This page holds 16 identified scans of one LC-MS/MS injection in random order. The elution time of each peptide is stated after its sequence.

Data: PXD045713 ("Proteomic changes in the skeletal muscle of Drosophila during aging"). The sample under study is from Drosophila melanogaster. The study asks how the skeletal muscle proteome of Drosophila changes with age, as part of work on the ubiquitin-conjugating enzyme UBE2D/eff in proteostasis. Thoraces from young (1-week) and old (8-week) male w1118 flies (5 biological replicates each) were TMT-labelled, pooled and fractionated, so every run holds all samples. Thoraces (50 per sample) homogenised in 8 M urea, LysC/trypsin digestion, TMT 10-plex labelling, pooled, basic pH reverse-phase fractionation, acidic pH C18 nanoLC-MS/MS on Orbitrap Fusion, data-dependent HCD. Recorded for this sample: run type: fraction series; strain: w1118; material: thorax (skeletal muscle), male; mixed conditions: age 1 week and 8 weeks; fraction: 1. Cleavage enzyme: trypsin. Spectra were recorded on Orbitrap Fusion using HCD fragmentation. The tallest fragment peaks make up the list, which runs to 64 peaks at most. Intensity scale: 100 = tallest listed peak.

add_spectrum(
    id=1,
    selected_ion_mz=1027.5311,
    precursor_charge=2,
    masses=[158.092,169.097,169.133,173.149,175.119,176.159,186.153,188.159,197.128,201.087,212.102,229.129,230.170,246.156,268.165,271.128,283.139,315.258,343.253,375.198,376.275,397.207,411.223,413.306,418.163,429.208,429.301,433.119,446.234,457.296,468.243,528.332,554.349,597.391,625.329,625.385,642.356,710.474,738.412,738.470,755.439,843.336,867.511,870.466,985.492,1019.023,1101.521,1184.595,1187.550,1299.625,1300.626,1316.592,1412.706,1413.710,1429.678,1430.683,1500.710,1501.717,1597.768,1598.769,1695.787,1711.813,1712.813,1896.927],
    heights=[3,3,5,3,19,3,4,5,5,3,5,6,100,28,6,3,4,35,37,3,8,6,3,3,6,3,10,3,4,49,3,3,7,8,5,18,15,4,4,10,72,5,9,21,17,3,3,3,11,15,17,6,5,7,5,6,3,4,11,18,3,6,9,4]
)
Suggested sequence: [+229.1629]-INPALESDDDLPVAEAR (confidence 0.99)
Labelled peaks:
y1-17 158.092
PA internal 169.097
PV-28 internal 169.133
y1 175.119
PV internal 197.128
AE internal 201.087
NP internal 212.102
y2-17 229.129
intact tag 230.170
y2 246.156
PVA internal 268.165
NPA internal 283.139
a1 315.258
b1 343.253
y3 375.198
PVAE internal 397.207
PALE internal 411.223
y4-17 429.208
a2 429.301
SDDD internal 433.119
y4 446.234
b2 457.296
PVAEA internal 468.243
b3 554.349
a4 597.391
y6-17 625.329
b4 625.385
y6 642.356
a5 710.474
y7-17 738.412
b5 738.470
y7 755.439
b6 867.511
y8 870.466
y9 985.492
p-17^2+ 1019.023
b9 1184.595
y11 1187.550
b10 1299.625
b10 iso1 1300.626
y12 1316.592
b11 1412.706
b11 iso1 1413.710
y13 1429.678
y13 iso1 1430.683
y14 1500.710
y14 iso1 1501.717
y15 1597.768
y15 iso1 1598.769
y16 1711.813
y16 iso1 1712.813
tR = 74.6 min

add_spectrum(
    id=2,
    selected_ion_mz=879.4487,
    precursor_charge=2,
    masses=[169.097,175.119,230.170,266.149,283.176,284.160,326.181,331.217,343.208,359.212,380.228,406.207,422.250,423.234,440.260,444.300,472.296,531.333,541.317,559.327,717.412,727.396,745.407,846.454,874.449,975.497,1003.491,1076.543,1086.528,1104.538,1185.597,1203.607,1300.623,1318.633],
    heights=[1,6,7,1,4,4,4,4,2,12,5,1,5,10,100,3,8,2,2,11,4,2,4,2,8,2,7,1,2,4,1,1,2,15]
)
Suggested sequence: [+229.1629]-ELSWEETVDPPAR (confidence 0.99)
Labelled peaks:
PA internal 169.097
y1 175.119
intact tag 230.170
PPA internal 266.149
y3-17 326.181
a1 331.217
y3 343.208
b1 359.212
y4-18 422.250
y4-17 423.234
y4 440.260
a2 444.300
b2 472.296
a3 531.333
b3-18 541.317
b3 559.327
a4 717.412
b4-18 727.396
b4 745.407
a5 846.454
b5 874.449
a6 975.497
b6 1003.491
a7 1076.543
b7-18 1086.528
b7 1104.538
b8-18 1185.597
b8 1203.607
b9-18 1300.623
b9 1318.633
tR = 68.0 min

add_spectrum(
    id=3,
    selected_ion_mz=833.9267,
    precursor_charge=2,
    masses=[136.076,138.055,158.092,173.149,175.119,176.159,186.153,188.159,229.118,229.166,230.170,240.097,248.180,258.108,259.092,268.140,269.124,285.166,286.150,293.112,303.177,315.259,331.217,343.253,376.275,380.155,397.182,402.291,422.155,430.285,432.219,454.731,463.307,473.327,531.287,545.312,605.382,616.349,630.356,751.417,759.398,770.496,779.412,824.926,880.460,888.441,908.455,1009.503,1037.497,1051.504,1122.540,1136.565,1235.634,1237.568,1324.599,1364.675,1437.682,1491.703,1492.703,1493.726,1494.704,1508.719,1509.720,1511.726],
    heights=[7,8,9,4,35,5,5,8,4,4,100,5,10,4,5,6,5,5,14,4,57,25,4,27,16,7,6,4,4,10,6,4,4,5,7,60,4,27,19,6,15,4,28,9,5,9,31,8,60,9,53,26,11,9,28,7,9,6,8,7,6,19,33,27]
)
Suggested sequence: [+229.1629]-LSDAYEEVVEQR (confidence 0.99)
Labelled peaks:
immonium Y 136.076
y1-17 158.092
y1 175.119
EV internal 229.118
intact tag 230.170
EQ-18 internal 240.097
EQ internal 258.108
EE internal 259.092
y2-18 285.166
y2-17 286.150
YE internal 293.112
y2 303.177
a1 315.259
b1 343.253
a2 402.291
YEE internal 422.155
b2 430.285
y3 432.219
y4 531.287
b3 545.312
b4 616.349
y5 630.356
a5 751.417
y6 759.398
b5 779.412
p-18^2+ 824.926
a6 880.460
y7 888.441
b6 908.455
a7 1009.503
b7 1037.497
y8 1051.504
y9 1122.540
b8 1136.565
b9 1235.634
y10 1237.568
y11 1324.599
b10 1364.675
tR = 65.5 min

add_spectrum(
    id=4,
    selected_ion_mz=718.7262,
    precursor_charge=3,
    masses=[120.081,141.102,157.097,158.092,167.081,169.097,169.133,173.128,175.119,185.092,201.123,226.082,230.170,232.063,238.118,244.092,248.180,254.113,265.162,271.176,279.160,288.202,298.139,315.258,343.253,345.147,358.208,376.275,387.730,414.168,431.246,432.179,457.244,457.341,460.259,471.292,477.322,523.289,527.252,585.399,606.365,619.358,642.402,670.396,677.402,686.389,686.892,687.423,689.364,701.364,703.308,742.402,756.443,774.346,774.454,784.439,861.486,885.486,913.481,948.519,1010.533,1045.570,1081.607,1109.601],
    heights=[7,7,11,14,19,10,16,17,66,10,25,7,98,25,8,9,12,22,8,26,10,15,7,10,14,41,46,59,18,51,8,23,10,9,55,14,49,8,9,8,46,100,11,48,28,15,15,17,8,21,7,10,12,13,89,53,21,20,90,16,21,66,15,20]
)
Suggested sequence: [+229.1629]-ETPLNEPVPSSPAETK[+229.1629] (confidence 0.99)
Labelled peaks:
PA-28 internal 141.102
PS-28 internal 157.097
PS-18 internal 167.081
PA internal 169.097
PS internal 185.092
NE-18 internal 226.082
intact tag 230.170
NE internal 244.092
PAE internal 298.139
y1 376.275
y5^2+ 387.730
y6^2+ 431.246
b2 460.259
y2 477.322
y8^2+ 523.289
y3 606.365
a4 642.402
b4 670.396
y4 677.402
y5-18 756.443
y5 774.454
b5 784.439
y6 861.486
a6 885.486
b6 913.481
y7 948.519
b7 1010.533
y8 1045.570
a8 1081.607
b8 1109.601
tR = 56.9 min

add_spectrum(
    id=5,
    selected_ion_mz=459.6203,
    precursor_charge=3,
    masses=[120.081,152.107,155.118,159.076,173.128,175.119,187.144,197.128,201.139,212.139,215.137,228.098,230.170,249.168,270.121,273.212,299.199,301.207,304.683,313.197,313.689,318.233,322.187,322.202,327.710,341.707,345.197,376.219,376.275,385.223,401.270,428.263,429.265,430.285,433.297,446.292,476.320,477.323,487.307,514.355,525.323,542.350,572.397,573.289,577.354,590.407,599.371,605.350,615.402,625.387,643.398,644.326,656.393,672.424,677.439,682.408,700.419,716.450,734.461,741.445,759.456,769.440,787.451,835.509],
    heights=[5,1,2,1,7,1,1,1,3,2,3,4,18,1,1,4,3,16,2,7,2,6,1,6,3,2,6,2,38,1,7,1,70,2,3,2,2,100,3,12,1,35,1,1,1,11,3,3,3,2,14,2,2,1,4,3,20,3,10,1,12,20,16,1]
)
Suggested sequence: [+229.1629]-AQLTGSITK[+229.1629] (confidence 0.99)
Labelled peaks:
TG internal 159.076
LT-28 internal 187.144
LT-18 internal 197.128
LT internal 215.137
intact tag 230.170
a1 273.212
b1 301.207
y1 376.275
a2 401.270
b2 429.265
y2 477.323
a3 514.355
b3-17 525.323
b3 542.350
y3-18 572.397
y3 590.407
a4 615.402
b4-18 625.387
b4 643.398
a5 672.424
y4 677.439
b5-18 682.408
b5 700.419
y5-18 716.450
y5 734.461
a6 759.456
b6-18 769.440
b6 787.451
y6 835.509
tR = 49.2 min

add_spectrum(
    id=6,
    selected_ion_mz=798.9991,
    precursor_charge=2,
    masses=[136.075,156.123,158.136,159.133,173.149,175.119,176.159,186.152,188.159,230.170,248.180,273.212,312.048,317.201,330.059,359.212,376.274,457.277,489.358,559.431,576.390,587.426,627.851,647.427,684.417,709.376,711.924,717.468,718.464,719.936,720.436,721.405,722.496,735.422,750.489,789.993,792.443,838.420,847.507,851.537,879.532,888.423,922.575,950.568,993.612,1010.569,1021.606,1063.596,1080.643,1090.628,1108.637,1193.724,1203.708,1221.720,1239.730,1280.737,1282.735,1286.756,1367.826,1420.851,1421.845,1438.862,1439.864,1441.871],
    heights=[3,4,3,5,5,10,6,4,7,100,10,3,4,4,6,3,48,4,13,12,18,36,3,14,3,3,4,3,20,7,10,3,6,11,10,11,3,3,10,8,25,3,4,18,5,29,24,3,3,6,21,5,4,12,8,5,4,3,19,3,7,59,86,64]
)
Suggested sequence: [+229.1629]-K[+229.1629]YEAASLK[+229.1629] (confidence 0.99)
Labelled peaks:
immonium Y 136.075
intact tag 230.170
y1 376.274
y2 489.358
a1 559.431
y3 576.390
b1 587.426
y4 647.427
y5 718.464
a2 722.496
b2 750.489
p-18^2+ 789.993
y6 847.507
a3 851.537
b3 879.532
a4 922.575
b4 950.568
a5 993.612
y7 1010.569
b5 1021.606
a6 1080.643
b6-18 1090.628
b6 1108.637
a7 1193.724
b7-18 1203.708
b7 1221.720
tR = 41.1 min

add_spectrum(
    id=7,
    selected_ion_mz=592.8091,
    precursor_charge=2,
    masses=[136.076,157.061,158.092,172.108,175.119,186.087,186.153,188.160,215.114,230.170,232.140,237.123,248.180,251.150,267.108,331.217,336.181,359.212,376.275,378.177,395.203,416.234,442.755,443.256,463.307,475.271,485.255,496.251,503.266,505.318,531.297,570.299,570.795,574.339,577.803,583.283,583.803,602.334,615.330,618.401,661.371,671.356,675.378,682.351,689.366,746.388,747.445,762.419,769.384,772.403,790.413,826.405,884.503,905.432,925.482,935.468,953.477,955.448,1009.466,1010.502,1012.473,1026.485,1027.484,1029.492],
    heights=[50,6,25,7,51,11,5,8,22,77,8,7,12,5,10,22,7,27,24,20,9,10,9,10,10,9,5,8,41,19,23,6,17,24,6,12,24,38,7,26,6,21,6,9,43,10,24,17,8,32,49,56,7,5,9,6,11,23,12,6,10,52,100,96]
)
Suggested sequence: [+229.1629]-EGSVSTYGR (confidence 0.99)
Labelled peaks:
immonium Y 136.076
y1-17 158.092
y1 175.119
y2-17 215.114
intact tag 230.170
y2 232.140
a1 331.217
b1 359.212
y3-17 378.177
y3 395.203
b2 416.234
a3 475.271
b3-18 485.255
y4 496.251
b3 503.266
a4 574.339
y5 583.283
p-18^2+ 583.803
b4 602.334
a5 661.371
b5-18 671.356
y6 682.351
b5 689.366
a6 762.419
y7 769.384
b6-18 772.403
b6 790.413
y8 826.405
a7 925.482
b7-18 935.468
b7 953.477
b8 1010.502
tR = 28.6 min

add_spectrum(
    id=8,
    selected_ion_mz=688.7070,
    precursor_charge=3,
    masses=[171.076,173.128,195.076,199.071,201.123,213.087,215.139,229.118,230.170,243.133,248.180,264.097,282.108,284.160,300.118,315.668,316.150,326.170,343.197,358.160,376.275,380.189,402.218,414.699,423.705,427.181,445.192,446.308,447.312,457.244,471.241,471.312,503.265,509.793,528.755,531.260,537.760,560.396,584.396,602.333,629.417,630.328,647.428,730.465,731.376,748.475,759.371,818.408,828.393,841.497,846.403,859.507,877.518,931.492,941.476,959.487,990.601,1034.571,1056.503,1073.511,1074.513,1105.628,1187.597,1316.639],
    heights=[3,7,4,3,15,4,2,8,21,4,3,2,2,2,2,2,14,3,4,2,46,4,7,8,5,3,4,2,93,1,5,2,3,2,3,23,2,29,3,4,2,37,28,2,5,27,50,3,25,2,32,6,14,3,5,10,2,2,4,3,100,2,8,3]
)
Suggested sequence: [+229.1629]-GDEVESLDIETSLAK[+229.1629] (confidence 0.99)
Labelled peaks:
SL-28 internal 173.128
SL internal 201.123
IE-28 internal 215.139
EV internal 229.118
intact tag 230.170
IE internal 243.133
VES internal 316.150
EVE internal 358.160
y1 376.275
b2 402.218
EVES internal 445.192
y2 447.312
LDIE internal 471.241
a3 503.265
b3 531.260
y3 560.396
a4 602.333
y4-18 629.417
b4 630.328
y4 647.428
y5-18 730.465
a5 731.376
y5 748.475
b5 759.371
a6 818.408
b6-18 828.393
b6 846.403
y6-18 859.507
y6 877.518
a7 931.492
b7-18 941.476
b7 959.487
y7 990.601
b8-18 1056.503
b8 1074.513
y8 1105.628
b9 1187.597
b10 1316.639
tR = 86.0 min

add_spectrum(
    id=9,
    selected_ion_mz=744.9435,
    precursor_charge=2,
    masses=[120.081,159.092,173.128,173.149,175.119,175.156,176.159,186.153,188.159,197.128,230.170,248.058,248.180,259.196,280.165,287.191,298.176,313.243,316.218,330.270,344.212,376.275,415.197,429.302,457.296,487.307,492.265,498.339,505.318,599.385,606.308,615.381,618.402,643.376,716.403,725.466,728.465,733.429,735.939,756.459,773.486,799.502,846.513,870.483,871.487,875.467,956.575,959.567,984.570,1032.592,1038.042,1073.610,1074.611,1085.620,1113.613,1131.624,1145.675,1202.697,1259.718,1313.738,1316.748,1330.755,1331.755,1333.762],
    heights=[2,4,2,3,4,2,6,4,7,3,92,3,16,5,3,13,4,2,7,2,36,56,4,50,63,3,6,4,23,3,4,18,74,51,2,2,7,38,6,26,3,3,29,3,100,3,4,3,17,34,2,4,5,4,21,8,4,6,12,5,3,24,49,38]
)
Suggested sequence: [+229.1629]-GGIWLDLEK[+229.1629] (confidence 0.99)
Labelled peaks:
immonium W 159.092
intact tag 230.170
a1 259.196
b1 287.191
a2 316.218
b2 344.212
y1 376.275
WLD internal 415.197
a3 429.302
b3 457.296
y2-18 487.307
y2 505.318
a4 615.381
y3 618.402
b4 643.376
y4-17 716.403
a5 728.465
y4 733.429
p-18^2+ 735.939
b5 756.459
y5 846.513
b6 871.487
a7 956.575
b7 984.570
y6 1032.592
a8 1085.620
b8 1113.613
y7 1145.675
y8 1202.697
tR = 104.3 min

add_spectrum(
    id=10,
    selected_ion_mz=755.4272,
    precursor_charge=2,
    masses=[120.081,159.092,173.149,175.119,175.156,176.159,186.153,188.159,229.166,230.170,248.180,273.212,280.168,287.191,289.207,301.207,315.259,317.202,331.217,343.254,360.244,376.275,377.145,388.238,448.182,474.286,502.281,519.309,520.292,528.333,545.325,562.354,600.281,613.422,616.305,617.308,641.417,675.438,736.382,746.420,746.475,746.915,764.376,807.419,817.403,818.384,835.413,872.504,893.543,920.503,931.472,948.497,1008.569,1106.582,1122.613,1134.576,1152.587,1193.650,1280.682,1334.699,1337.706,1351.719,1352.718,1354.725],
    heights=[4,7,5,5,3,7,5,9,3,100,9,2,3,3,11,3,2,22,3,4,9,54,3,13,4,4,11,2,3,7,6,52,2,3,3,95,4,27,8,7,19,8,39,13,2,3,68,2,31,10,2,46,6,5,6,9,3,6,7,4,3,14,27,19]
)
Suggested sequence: [+229.1629]-SANDFALWK[+229.1629] (confidence 0.99)
Labelled peaks:
immonium F 120.081
immonium W 159.092
intact tag 230.170
a1 289.207
b1 317.202
a2 360.244
y1 376.275
NDF internal 377.145
b2 388.238
ANDF internal 448.182
a3 474.286
b3 502.281
y2-17 545.325
y2 562.354
b4-17 600.281
b4 617.308
y3 675.438
a5 736.382
p-18^2+ 746.420
y4 746.475
p-17^2+ 746.915
b5 764.376
a6 807.419
b6-18 817.403
b6-17 818.384
b6 835.413
y5 893.543
a7 920.503
b7-17 931.472
b7 948.497
y6 1008.569
a8 1106.582
y7 1122.613
b8 1134.576
y8 1193.650
tR = 87.3 min

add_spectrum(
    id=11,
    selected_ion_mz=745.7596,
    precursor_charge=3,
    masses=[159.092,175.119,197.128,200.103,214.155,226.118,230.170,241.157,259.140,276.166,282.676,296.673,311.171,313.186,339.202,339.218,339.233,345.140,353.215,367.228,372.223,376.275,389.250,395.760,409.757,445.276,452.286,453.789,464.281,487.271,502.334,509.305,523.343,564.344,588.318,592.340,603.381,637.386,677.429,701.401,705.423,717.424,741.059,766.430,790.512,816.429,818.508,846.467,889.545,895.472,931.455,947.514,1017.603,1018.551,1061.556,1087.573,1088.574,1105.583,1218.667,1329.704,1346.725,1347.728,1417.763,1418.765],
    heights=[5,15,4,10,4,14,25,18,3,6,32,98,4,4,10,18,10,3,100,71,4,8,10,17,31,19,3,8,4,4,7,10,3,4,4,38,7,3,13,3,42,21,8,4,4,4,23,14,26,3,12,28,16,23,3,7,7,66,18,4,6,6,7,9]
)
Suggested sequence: [+229.1629]-HPQLIAQISATENTILTR (confidence 0.99)
Labelled peaks:
y1 175.119
AQ internal 200.103
PQ internal 226.118
intact tag 230.170
y2-17 259.140
y2 276.166
b3^2+ 296.673
IAQ internal 313.186
PQL internal 339.202
a1 339.233
TEN internal 345.140
b4^2+ 353.215
b1 367.228
y3-17 372.223
y3 389.250
b5^2+ 409.757
b6^2+ 445.276
PQLI internal 452.286
b2 464.281
y4 502.334
b7^2+ 509.305
a3 564.344
b3 592.340
y5 603.381
a4 677.429
b4 705.423
y6 717.424
a5 790.512
b5 818.508
y7 846.467
b6 889.545
y8 947.514
b7 1017.603
y9 1018.551
y10-18 1087.573
y10-18 iso1 1088.574
y10 1105.583
y11 1218.667
y12-17 1329.704
y12 1346.725
y12 iso1 1347.728
y13 1417.763
y13 iso1 1418.765
Probably mixed in: [+229.1629]-AADTIDDPGAWEENFK[+229.1629], charge 3, m/z 746.38; its peaks: y1 376.275, b3 487.271, y2 523.343, b4 588.318, y3 637.386, b5 701.401, y4 766.430, b6 816.429, y5 895.472, b7 931.455
tR = 88.3 min

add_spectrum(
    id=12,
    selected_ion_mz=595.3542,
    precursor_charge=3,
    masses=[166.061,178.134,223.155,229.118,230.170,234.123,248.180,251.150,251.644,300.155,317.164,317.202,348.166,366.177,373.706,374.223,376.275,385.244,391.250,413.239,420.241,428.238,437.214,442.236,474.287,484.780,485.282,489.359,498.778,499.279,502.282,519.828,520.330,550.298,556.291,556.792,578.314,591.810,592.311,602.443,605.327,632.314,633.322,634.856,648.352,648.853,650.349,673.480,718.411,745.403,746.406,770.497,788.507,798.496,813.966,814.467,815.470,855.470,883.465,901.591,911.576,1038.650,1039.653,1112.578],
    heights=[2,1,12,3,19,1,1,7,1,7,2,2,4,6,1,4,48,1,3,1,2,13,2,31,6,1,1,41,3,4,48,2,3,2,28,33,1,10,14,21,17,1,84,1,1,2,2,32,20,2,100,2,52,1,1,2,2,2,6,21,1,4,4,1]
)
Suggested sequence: [+229.1629]-SGQMLHIDALIK[+229.1629] (confidence 0.99)
Labelled peaks:
LH-28 internal 223.155
ID internal 229.118
intact tag 230.170
LH internal 251.150
IDA internal 300.155
b1 317.202
HID internal 366.177
b2 374.223
y1 376.275
IDAL internal 413.239
HIDA internal 437.214
b6^2+ 442.236
a3 474.287
y2 489.359
b7^2+ 498.778
b7^2+ iso1 499.279
b3 502.282
y7^2+ 519.828
y7^2+ iso1 520.330
b8^2+ 556.291
b8^2+ iso1 556.792
b9^2+ 591.810
b9^2+ iso1 592.311
y3 602.443
a4 605.327
b4 633.322
b10^2+ 648.352
y4 673.480
a5 718.411
b5 746.406
y5-18 770.497
y5 788.507
a6 855.470
b6 883.465
y6 901.591
y7 1038.650
y7 iso1 1039.653
tR = 87.9 min

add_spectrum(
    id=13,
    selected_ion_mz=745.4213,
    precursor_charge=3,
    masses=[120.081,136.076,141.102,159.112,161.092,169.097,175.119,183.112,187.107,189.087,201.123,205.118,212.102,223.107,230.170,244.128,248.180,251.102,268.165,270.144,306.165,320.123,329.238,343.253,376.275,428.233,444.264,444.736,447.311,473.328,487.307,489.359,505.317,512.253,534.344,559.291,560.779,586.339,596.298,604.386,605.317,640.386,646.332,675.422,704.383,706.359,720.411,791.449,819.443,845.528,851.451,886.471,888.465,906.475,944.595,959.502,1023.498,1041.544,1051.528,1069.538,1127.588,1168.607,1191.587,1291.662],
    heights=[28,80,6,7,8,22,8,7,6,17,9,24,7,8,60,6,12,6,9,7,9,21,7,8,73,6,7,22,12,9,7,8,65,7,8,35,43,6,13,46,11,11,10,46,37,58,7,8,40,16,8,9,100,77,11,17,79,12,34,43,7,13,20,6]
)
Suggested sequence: [+229.1629]-M[+15.9949]DLVFGDPAVVVAAVEK[+229.1629] (confidence 0.99)
Labelled peaks:
immonium F 120.081
intact tag 230.170
PAV internal 268.165
FGD internal 320.123
y1 376.275
b2-64 428.233
y2-18 487.307
y2 505.317
y3 604.386
b3 605.317
b4-64 640.386
y4 675.422
b4 704.383
y6 845.528
b5 851.451
y7 944.595
b7-64 959.502
b7 1023.498
b9-64 1127.588
b9 1191.587
tR = 139.6 min

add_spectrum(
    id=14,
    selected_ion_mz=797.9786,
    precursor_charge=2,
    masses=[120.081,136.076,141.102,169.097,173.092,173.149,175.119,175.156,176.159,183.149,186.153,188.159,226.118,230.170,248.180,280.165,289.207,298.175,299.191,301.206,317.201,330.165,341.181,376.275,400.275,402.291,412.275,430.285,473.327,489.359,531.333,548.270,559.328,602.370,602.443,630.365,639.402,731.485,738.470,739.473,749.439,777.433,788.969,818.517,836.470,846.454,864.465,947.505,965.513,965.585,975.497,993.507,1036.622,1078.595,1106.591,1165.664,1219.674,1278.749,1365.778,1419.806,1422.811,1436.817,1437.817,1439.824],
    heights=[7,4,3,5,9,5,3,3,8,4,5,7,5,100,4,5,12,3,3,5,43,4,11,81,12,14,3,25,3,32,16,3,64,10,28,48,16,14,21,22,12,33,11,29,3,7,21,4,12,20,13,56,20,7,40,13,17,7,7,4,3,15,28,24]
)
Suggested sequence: [+229.1629]-SLEAFSELIK[+229.1629] (confidence 0.99)
Labelled peaks:
immonium F 120.081
intact tag 230.170
a1 289.207
b1 317.201
SEL internal 330.165
y1 376.275
a2 402.291
b2-18 412.275
b2 430.285
y2 489.359
a3 531.333
b3 559.328
a4 602.370
y3 602.443
b4 630.365
y4 731.485
a5 749.439
b5 777.433
p-18^2+ 788.969
y5 818.517
a6 836.470
b6-18 846.454
b6 864.465
a7 965.513
y6 965.585
b7-18 975.497
b7 993.507
y7 1036.622
a8 1078.595
b8 1106.591
y8 1165.664
b9 1219.674
y9 1278.749
tR = 113.9 min

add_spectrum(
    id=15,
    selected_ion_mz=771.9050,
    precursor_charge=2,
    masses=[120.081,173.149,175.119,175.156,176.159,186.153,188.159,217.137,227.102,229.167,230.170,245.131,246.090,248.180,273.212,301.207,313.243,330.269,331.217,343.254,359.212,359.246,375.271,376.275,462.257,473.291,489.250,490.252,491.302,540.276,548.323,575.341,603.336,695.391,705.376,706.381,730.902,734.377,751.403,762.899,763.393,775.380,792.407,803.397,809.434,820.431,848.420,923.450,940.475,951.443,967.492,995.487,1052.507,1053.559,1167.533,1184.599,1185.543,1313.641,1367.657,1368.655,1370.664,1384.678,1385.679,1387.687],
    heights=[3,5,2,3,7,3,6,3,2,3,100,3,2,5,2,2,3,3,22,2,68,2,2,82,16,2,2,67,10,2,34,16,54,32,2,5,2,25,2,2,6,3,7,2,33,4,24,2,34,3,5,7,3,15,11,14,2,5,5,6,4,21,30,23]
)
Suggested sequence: [+229.1629]-EMLMNFGDK[+229.1629] (confidence 0.99)
Labelled peaks:
immonium F 120.081
ML-28 internal 217.137
intact tag 230.170
ML internal 245.131
MN internal 246.090
a1 331.217
b1 359.212
y1-17 359.246
y1 376.275
a2 462.257
y2-18 473.291
b2 490.252
y2 491.302
y3 548.323
a3 575.341
b3 603.336
y4 695.391
a4 706.381
b4 734.377
p-18^2+ 762.899
p-17^2+ 763.393
y5-17 792.407
y5 809.434
b5 848.420
y6-17 923.450
y6 940.475
a6 967.492
b6 995.487
b7 1052.507
y7 1053.559
b8 1167.533
y8 1184.599
tR = 87.8 min

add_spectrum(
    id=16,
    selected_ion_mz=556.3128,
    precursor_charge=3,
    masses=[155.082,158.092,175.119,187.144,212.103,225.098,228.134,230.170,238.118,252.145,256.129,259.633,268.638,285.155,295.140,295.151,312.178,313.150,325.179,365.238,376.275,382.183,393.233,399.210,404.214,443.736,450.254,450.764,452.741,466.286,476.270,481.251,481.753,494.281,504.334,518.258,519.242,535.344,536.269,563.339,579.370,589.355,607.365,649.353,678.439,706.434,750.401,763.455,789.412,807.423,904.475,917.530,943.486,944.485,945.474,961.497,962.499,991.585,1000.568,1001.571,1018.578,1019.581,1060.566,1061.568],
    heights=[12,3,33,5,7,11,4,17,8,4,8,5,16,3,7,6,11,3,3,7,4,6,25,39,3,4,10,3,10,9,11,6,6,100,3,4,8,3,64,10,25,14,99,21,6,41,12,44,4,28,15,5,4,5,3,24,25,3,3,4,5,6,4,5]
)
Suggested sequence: [+229.1629]-YTIVGPGTIHSHR (confidence 0.99)
Labelled peaks:
GP internal 155.082
y1-17 158.092
y1 175.119
GPG internal 212.103
HS internal 225.098
intact tag 230.170
PGT-18 internal 238.118
PGT internal 256.129
y4-18^2+ 259.633
y4^2+ 268.638
y2-17 295.151
y2 312.178
GPGT internal 313.150
y5^2+ 325.179
a1 365.238
y3-17 382.183
b1 393.233
y3 399.210
y7^2+ 404.214
y8-18^2+ 443.736
y8^2+ 452.741
a2 466.286
b2-18 476.270
y9^2+ 481.251
y9^2+ iso1 481.753
b2 494.281
y4-18 518.258
y4-17 519.242
y4 536.269
a3 579.370
b3-18 589.355
b3 607.365
y5 649.353
a4 678.439
b4 706.434
y6 750.401
b5 763.455
y7-18 789.412
y7 807.423
y8 904.475
b7 917.530
y9-18 943.486
y9-18 iso1 944.485
y9 961.497
y9 iso1 962.499
b8-18 1000.568
b8-18 iso1 1001.571
b8 1018.578
y10 1060.566
tR = 37.2 min